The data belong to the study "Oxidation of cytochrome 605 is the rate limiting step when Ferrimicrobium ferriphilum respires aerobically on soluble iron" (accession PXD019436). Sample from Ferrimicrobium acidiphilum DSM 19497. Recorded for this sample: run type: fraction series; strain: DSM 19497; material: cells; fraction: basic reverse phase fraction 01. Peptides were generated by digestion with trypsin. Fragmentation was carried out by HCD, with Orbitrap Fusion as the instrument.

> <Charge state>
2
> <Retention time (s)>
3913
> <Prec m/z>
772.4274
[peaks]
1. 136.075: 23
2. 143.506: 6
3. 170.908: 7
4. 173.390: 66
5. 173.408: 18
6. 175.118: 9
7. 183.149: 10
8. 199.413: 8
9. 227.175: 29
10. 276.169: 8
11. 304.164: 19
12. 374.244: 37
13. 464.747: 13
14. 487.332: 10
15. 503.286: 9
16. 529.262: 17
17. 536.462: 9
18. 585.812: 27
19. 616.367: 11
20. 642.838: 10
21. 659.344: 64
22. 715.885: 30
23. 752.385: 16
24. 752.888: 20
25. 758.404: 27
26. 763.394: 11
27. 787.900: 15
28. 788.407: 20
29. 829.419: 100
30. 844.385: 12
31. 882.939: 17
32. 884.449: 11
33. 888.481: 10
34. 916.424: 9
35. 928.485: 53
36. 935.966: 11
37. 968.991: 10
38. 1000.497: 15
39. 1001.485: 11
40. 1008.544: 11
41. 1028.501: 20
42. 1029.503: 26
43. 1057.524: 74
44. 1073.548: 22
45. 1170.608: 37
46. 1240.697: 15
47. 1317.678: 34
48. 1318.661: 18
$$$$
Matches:
#1 ILFIEVGPNKEQ[Deamidated]R | 95%
Modifications: deamidation on Q12
Chemical formula: C70H114N18O21
Share of listed intensity explained: 55%
Bond coverage: 8 of 12
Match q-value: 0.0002
From protein: ATP-binding protein (FEAC_18530, A0A0D8FTV0)
Position in protein: 59-71
Organism: Ferrimicrobium acidiphilum
Precursor neutral mass: 1542.840 Da
Stretches of unproven order: G7-E11
Fragment annotation: 175.118 y_1; 227.175 b_2; 304.164 y_2; 374.244 b_3; 464.747 y_8++; 487.332 b_4; 503.286 int LFIE; 529.262 y_9++; 585.812 y_10++; 616.367 b_5; 659.344 y_11++; 715.885 y_12++; 829.419 y_7; 928.485 y_8; 1057.524 y_9; 1170.608 y_10; 1240.697 b_11; 1317.678 y_11